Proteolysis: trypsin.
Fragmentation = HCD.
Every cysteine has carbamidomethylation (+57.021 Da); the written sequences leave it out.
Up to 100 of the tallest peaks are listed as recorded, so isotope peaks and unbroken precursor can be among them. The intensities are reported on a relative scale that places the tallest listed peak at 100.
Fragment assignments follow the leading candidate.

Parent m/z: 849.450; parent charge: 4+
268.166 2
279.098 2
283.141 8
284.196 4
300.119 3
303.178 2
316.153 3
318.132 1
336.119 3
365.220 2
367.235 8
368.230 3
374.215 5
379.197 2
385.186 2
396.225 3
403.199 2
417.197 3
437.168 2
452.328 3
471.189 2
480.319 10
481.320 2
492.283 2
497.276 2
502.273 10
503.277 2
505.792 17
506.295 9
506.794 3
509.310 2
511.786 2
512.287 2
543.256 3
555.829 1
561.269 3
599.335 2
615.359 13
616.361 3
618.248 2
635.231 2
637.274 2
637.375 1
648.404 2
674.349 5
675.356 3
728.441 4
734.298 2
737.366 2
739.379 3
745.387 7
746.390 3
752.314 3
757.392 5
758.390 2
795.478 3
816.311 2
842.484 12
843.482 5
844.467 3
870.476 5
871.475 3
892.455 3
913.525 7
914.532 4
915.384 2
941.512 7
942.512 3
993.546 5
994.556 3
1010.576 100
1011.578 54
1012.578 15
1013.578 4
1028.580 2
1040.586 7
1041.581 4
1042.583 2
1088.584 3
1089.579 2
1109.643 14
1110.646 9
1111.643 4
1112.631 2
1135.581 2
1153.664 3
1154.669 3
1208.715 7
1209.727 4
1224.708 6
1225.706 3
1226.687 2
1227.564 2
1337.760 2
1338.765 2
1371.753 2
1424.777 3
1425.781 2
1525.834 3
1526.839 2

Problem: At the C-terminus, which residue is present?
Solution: Arginine, R.

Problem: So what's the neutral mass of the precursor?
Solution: From (m/z − 1.00728) × 4 we get 3393.771 Da.

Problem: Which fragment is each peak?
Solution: 1010.576 [y9] | 1011.578 [y9 isotope] | 505.792 [y9++] | 1012.578 [a11] | 1109.643 [y10] | 615.359 [y5] | 842.484 [y7] | 480.319 [b5] | 502.273 [y4] | 1110.646 [y10 isotope] | 506.295 [y9++ isotope] | 283.141 [int(PAN)] | 367.235 [int(GIPV)] | 913.525 [y8] | 1040.586 [b11] | 1208.715 [y11] | 1224.708 [b13] | 374.215 [y3] | 993.546 [y9-NH3] | 843.482 [y7 isotope] | 1209.727 [y11 isotope] | 1041.581 [b11 isotope] | 728.441 [y6] | 284.196 [b3] | 914.532 [y8 isotope] | 1013.578 [a11 isotope] | 1111.643 [y10 2nd isotope] | 561.269 [int(PAFSSA)] | 336.119 [int(YDG)] | 396.225 [int(PANL)] | 1525.834 [y14] | 1154.669 [b12 isotope] | 506.794 [y9++ 2nd isotope] | 994.556 [y9-NH3 isotope] | 300.119 [int(TSE-H2O)] | 316.153 [int(SEV)] | 417.197 [int(TSEV)] | 616.361 [y5 isotope] | 1225.706 [b13 isotope] | 1153.664 [b12] | 1424.777 [y13] | 795.478 [b8] | 481.320 [b5 isotope] | 403.199 [int(PAFS)] | 279.098 [int(YD)] | 1526.839 [y14 isotope] | 303.178 [y2] | 512.287 [int(PVPAF)] | 1042.583 [b11 2nd isotope] | 497.276 [y9-NH3++] | 1371.753 [b14] | 648.404 [b7] | 1337.760 [y12] | 437.168 [int(DGYT)] | 1425.781 [y13 isotope] | 1338.765 [y12 isotope] | 503.277 [y4 isotope] | 268.166 [int(GIP)] | 509.310 [int(PANLL)] | 365.220 [int(PVPA)] | 318.132 [int(TSE)]

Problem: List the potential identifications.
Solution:
1) LGIPVPAFSSALAFYDGYTSEVVPANLLQAQR	secure, 99%